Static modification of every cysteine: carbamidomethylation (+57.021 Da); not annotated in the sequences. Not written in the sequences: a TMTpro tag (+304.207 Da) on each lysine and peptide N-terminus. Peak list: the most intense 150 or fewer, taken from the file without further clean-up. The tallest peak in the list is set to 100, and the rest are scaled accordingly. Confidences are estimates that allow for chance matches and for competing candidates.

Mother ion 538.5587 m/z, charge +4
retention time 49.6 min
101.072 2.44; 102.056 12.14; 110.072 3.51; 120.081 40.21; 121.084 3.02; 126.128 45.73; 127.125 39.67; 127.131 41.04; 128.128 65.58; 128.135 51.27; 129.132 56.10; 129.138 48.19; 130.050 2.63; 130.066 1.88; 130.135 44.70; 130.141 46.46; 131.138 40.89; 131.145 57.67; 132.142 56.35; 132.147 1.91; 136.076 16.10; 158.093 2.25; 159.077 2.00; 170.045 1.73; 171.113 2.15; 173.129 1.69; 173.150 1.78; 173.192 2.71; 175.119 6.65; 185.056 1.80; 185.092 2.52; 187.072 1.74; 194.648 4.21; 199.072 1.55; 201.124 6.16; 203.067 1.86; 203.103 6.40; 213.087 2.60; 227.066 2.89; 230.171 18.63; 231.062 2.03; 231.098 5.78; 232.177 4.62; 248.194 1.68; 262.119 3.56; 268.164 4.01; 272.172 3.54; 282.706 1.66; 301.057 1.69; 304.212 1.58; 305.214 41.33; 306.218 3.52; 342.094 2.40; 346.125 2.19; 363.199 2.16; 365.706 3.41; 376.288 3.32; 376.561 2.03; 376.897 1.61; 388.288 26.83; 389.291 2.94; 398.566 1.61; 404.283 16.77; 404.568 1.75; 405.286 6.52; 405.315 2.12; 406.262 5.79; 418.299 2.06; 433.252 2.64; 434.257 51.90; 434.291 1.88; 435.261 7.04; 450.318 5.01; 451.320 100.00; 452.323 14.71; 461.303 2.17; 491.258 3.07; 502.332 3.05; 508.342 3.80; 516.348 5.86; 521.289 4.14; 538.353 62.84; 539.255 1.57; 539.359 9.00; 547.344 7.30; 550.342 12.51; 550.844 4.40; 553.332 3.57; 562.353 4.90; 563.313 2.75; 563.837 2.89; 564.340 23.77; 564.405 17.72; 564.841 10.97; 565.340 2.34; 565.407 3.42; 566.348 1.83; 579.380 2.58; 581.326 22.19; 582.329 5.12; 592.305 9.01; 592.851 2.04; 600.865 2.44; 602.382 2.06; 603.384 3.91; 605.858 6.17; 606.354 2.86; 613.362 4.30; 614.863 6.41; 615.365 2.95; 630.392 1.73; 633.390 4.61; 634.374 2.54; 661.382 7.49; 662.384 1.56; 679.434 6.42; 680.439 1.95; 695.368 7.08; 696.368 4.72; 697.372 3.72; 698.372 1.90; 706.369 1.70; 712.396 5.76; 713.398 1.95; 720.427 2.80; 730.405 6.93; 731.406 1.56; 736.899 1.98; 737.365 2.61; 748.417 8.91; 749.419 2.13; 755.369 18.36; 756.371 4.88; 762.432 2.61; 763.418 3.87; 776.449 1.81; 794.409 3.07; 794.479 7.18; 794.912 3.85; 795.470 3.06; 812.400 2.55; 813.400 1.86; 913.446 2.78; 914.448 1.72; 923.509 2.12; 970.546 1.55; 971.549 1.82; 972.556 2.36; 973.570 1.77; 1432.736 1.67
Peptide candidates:
1) EFNKTEDDLK | 99%
Mods: only the fixed ones; Elemental formula: C77[13C]21H158N16[15N]6O30; Theoretical neutral mass: 2150.2041 Da; Intensity explained: 70%; Bond coverage: 8 of 9; Residues whose order the peaks leave open: E6-D7
Fragment annotation: y1 451.320, y2 564.405, y2²⁺ 282.706, y3 679.434, y5 923.509, b1 434.257, b2 581.326, b3 695.368, b4²⁺ 564.340, b5²⁺ 614.863, b7²⁺ 736.899, b8²⁺ 794.409, y1-NH3 434.291, y4-H2O 776.449, b2-H2O 563.313, b5-H2O²⁺ 605.858, a1 406.262, a2 553.332, internal DD-CO 203.067, internal TE-CO 203.103, internal TE-H2O 213.087, internal DD 231.062, internal TE 231.098, internal FN 262.119, internal TED 346.125, internal FNKT 795.470, Imm-E 102.056, Imm-F 120.081, intact tag 305.214, reporter 126.128, reporter 127.125, reporter 127.131, reporter 128.128, reporter 128.135, reporter 129.132, reporter 129.138, reporter 130.135, reporter 130.141, reporter 131.138, reporter 131.145, reporter 132.142, reporter 132.147, Imm-F M+1 121.084, intact tag M+1 306.218, b1 M+1 435.261, y1 M+1 452.323, b4²⁺ M+1 564.841, b4²⁺ M+2 565.340, y2 M+1 565.407, b2 M+1 582.329, b5-H2O²⁺ M+1 606.354, b5²⁺ M+1 615.365, y3 M+1 680.439, b3 M+1 696.368, b3 M+2 697.372, b3 M+3 698.372, b8²⁺ M+1 794.912
Probable co-eluting peptide: ELNSIYTQTSR [z=3] - y1 175.119, y3 363.199, y4 491.258, b2 547.344, y5 592.305, b3 661.382, b4 748.417, y6 755.369

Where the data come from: The sample was prepared from Arabidopsis thaliana. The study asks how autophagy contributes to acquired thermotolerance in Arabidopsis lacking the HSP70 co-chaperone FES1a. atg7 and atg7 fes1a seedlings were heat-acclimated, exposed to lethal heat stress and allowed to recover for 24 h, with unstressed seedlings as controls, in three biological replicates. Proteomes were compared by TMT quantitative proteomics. Recorded for this sample: material: seedlings; medium: MS solid medium. Enzyme: trypsin. Fragmentation by HCD; spectra measured on Q Exactive HF.